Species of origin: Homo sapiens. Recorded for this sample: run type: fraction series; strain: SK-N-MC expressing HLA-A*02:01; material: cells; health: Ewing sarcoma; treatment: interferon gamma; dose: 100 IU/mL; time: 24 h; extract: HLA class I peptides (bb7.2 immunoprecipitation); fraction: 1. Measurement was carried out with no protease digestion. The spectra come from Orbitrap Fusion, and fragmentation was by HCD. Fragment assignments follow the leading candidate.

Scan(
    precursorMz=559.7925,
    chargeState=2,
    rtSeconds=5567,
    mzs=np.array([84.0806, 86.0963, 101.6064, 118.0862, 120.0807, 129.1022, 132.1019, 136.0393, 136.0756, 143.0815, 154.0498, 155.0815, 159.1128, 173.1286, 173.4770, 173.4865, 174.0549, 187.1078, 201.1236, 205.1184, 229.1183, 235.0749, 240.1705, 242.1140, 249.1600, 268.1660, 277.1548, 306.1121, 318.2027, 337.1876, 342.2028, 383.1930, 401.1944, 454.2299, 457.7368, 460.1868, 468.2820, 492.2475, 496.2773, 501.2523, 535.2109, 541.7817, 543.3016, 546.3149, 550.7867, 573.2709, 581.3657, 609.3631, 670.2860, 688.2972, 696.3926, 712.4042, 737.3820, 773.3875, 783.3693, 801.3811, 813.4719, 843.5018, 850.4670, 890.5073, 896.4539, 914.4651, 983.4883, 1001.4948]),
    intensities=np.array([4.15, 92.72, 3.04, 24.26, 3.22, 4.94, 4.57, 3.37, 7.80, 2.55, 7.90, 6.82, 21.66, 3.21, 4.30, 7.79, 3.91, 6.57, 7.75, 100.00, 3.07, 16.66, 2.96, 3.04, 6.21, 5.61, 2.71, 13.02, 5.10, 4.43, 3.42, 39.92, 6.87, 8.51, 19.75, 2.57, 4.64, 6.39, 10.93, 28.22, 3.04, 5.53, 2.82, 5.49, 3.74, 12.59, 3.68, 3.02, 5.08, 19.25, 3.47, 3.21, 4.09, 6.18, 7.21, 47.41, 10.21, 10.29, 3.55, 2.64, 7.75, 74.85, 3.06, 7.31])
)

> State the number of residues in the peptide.
Residue count: 11.

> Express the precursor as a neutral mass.
1117.570 Da, i.e. (m/z − 1.00728) × 2.

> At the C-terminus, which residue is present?
Valine, written V.

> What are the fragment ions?
- 118.0862: y1 +V
- 205.1184: y2 +S
- 318.2027: y3 +I
- 546.3149: y5 +DL
- 813.4719: y8 +PGL
- 235.0749: b2 +SM[Oxidation]
- 306.1121: b3 +A
- 460.1868: b5 +PG
- 573.2709: b6 +L
- 688.2972: b7 +D
- 801.3811: b8 +L
- 914.4651: b9 +I
- 1001.4948: b10 +S
- 187.1078: y2-H2O
- 242.1140: b3-CH4SO
- 670.2860: b7-H2O
- 737.3820: b8-CH4SO
- 783.3693: b8-H2O
- 850.4670: b9-CH4SO
- 896.4539: b9-H2O
- 983.4883: b10-H2O
- 773.3875: a8
- 550.7867: parent-H2O++
- 155.0815: internal-PG
- 173.1286: internal-IS-CO
- 201.1236: internal-IS
- 229.1183: internal-LD
- 268.1660: internal-PGL
- 342.2028: internal-LDL
- 383.1930: internal-PGLD
- 496.2773: internal-PGLDL
- 609.3631: internal-PGLDLI
- 86.0963: imm(L/I)

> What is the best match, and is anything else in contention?
- SM[Oxidation]APGLDLISV, confident, 99%

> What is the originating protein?
Tapasin-related protein (TAPBPL, Q9BX59), residues 215 to 225.

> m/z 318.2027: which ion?
The m/z 318.2027 peak is y3, meaning the last 3 residues (ISV), charge 1+.